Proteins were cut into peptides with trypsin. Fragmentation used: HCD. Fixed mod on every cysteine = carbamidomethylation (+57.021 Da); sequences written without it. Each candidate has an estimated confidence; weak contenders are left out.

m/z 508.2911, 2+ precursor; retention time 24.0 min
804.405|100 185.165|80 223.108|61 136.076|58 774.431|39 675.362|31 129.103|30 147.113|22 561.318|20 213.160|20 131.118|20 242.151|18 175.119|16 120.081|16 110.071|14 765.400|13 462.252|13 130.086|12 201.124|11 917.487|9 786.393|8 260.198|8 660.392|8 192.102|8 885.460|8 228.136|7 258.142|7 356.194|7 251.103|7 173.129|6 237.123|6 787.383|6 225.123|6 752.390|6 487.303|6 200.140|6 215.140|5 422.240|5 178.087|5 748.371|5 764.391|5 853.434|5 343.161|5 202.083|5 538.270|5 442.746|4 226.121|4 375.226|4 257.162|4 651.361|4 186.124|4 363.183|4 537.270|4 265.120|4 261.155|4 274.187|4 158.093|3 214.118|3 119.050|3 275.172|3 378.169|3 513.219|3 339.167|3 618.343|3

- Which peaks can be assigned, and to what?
  158.093: y1-NH3
175.119: y1
225.123: b2-NH3
242.151: b2
339.167: b3-NH3
356.194: b3
363.183: y3
462.252: y4
561.318: y5
660.392: y6
774.431: y7
885.460: y8-NH3

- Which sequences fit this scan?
  LQNVVVMGR (99%)